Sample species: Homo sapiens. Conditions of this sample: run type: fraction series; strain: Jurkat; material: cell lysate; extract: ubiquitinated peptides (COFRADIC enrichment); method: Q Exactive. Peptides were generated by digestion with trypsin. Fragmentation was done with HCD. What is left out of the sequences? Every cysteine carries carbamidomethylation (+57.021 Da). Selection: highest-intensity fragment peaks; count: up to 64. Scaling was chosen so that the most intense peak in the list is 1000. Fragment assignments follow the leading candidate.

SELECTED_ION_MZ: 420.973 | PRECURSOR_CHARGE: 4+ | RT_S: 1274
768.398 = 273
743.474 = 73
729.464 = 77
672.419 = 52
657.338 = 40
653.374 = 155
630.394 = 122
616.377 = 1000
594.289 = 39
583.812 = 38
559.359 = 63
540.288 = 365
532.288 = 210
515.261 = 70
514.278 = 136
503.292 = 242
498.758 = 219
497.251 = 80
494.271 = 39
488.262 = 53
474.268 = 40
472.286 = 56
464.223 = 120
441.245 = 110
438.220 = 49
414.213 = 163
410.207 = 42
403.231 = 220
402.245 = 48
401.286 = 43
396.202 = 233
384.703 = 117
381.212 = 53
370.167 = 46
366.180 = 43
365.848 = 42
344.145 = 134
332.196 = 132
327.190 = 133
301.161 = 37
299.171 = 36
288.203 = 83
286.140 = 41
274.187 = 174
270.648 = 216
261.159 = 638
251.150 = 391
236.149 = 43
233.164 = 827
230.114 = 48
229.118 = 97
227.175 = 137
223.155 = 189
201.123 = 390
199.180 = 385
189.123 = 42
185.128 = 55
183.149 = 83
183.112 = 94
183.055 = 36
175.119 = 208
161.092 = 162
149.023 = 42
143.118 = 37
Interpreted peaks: 251.150 = b2, 540.288 = y4, 768.398 = y6, 396.202 = b3-H2O, 403.231 = y3, 498.758 = y8(2+), 270.648 = y4(2+), 175.119 = y1, 223.155 = a2, 274.187 = y2, 414.213 = b3, 653.374 = y5, 344.145 = int DID, 327.190 = y5(2+), 384.703 = y6(2+), 441.245 = y7(2+), 497.251 = b4-H2O, 515.261 = b4, 366.180 = int DIH, 583.812 = y9(2+), 143.118 = K(ac) immonium
Rank 1: HLYTK(+42.01)DIDIHEVR
Certainty: firm
Modified residues: acetylation on K5
Monoisotopic mass: 1679.8631 Da
Protein match: Heterogeneous nuclear ribonucleoprotein U (HNRNPU, Q00839)
Residues: 348-360
Species: Homo sapiens
Neutral mass: 1679.863 Da
Order not shown by the fragments: H1-L2